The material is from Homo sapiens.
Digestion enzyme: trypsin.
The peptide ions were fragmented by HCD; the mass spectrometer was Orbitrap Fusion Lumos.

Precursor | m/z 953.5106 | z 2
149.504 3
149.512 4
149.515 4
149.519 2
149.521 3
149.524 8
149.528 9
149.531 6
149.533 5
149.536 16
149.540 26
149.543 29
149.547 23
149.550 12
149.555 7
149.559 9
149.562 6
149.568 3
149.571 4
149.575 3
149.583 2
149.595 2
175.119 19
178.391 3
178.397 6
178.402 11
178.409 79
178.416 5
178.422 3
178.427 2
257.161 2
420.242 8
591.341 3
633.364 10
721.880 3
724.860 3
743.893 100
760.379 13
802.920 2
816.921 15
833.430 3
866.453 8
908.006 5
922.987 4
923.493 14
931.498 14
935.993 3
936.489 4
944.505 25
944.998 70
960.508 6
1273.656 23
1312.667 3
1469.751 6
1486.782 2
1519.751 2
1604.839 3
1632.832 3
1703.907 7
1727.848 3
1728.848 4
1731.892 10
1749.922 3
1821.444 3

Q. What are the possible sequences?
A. [TMTpro]-DGRPTELGGC[Carbamidomethyl]TAIVR, almost certain, 99%

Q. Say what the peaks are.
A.
175.119,y1
257.161,y2-NH3
420.242,b1
633.364,b3
724.860,b11^2+
743.893,y14^2+
760.379,b12^2+
816.921,b13^2+
833.430,y8
866.453,b14^2+
944.505,precursor-H2O^2+
944.998,precursor-NH3^2+
960.508,b6
1273.656,y12
1469.751,y14-NH3
1486.782,y14
1519.751,b12
1604.839,a13
1632.832,b13
1703.907,a14
1731.892,b14